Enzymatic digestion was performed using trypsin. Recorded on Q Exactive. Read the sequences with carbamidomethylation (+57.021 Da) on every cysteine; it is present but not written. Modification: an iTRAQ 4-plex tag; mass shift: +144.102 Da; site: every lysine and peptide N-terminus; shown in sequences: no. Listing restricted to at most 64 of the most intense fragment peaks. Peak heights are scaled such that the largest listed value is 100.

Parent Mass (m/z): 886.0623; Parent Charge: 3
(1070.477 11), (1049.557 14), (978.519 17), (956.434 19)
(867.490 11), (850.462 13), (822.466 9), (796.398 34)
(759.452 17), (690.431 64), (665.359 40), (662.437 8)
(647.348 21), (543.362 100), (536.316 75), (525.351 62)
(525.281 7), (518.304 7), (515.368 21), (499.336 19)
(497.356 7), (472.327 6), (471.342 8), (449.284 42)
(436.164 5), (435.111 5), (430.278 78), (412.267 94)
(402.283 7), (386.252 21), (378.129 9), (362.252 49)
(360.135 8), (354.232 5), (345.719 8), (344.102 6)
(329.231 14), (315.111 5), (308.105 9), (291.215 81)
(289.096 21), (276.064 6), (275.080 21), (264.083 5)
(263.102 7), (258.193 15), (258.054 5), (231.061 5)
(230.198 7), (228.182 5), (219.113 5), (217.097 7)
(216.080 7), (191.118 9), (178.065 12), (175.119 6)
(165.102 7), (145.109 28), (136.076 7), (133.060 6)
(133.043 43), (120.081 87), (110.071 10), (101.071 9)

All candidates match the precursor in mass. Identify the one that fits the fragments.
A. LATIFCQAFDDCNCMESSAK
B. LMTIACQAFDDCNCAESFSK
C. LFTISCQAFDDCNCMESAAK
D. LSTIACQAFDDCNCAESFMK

A, peptide LATIFCQAFDDCNCMESSAK. Matched b and y ions: 16 for A, 2 for B, 3 for C and 2 for D.

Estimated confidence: near certain, 99%
Annotated peaks:
- 291.215: y1
- 362.252: y2
- 449.284: y3
- 536.316: y4
- 665.359: y5
- 796.398: y6
- 956.434: y7
- 1070.477: y8
- 258.193: b1
- 329.231: b2
- 430.278: b3
- 543.362: b4
- 690.431: b5
- 850.462: b6
- 978.519: b7
- 1049.557: b8
- 518.304: y4-H2O
- 647.348: y5-H2O
- 412.267: b3-H2O
- 525.351: b4-H2O
- 230.198: a1
- 402.283: a3
- 515.368: a4
- 662.437: a5
- 822.466: a6
- 191.118: int AF-CO
- 219.113: int AF
- 231.061: int DD
- 263.102: int FD
- 275.080: int CN
- 276.064: int DC
- 289.096: int CQ
- 308.105: int FC
- 360.135: int CQA
- 378.129: int FDD
- 435.111: int CNC
- 436.164: int FCQ
- 101.071: Q immonium
- 120.081: F immonium
- 133.043: C(cam) immonium
- 145.109: cleaved tag